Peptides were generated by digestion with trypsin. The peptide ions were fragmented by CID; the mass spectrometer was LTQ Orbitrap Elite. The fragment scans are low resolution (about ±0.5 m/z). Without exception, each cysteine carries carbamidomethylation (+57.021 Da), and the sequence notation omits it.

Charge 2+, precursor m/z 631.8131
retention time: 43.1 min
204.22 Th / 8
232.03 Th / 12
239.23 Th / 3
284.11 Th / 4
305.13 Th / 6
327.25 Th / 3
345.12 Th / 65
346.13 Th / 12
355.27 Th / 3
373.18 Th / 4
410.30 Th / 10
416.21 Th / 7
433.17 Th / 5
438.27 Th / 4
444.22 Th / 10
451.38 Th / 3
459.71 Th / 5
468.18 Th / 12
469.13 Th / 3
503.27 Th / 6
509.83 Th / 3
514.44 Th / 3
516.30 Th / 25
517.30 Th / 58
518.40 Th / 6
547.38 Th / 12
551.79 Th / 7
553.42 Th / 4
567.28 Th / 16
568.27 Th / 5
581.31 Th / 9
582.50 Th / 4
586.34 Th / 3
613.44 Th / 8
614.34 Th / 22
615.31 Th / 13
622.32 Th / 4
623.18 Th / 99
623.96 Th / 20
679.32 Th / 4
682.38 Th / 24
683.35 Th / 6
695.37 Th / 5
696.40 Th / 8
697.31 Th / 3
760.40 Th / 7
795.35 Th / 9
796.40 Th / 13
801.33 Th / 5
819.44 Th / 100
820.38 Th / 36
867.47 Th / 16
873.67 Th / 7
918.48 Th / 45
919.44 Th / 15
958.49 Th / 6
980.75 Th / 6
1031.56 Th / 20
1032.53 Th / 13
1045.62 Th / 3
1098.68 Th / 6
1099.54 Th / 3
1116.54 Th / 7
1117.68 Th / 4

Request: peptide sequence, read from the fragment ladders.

The precursor at m/z 631.8131, charge 2+, has a neutral mass of 1261.612 Da.

Series: y; read from: C-terminus; start: water plus a proton (19.018):
y ion 305.13: +286.11 = a stretch of undetermined residues
y ion 468.18: +163.05 = Y
y ion 567.28: +99.10 = V
y ion 682.38: +115.10 = D
y ion 819.44: +137.06 = H
y ion 918.48: +99.04 = V
y ion 1031.56: +113.08 = L/I
MH+ - last y ion: 231.06 = possibly A + C(+57.02)

We read the b series from the N-terminus, starting from a proton (1.007):
b2 232.03: +231.02 = possibly A + C(+57.02)
b3 345.12: +113.09 = L/I
b4 444.22: +99.10 = V
b5 581.31: +137.09 = H
b6 696.40: +115.09 = D
b7 795.35: +98.95 = V
b8 958.49: +163.14 = Y
b9 1045.62: +87.13 = S
b10 1116.54: +70.92 = A
MH+ - H2O - last b ion: 128.07 = K/Q

Partial sequence: [gap 231.02]LVHDVYSA(K/Q). L is written for L/I.

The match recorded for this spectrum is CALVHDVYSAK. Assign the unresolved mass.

231.02 Da is C[+57.0215]A, whose residues add up to 231.068.
Total: 1261.613 Da calculated, 1261.612 Da from the precursor.

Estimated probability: 0.99
Ion assignments: y(3) = 305.13; y(4) = 468.18; y(5) = 567.28; y(5)^2 = 284.11; y(6) = 682.38; y(7) = 819.44; y(7)^2 = 410.30; y(8) = 918.48; y(8)^2 = 459.71; y(9) = 1031.56; y(9)^2 = 516.30; y(10)^2 = 551.79; b(2) = 232.03; b(3) = 345.12; b(4) = 444.22; b(5) = 581.31; b(6) = 696.40; b(7) = 795.35; b(8) = 958.49; b(9) = 1045.62; b(10) = 1116.54; y(7)-H2O = 801.33; b(3)-H2O = 327.25; a(2) = 204.22; a(4) = 416.21; p-H2O^2 = 623.18; y(4) M+1 = 469.13; y(5) M+1 = 568.27; b(5) M+1 = 582.50; y(6) M+1 = 683.35; b(6) M+1 = 697.31; y(7) M+1 = 820.38; y(8) M+1 = 919.44; y(9) M+1 = 1032.53; b(10) M+1 = 1117.68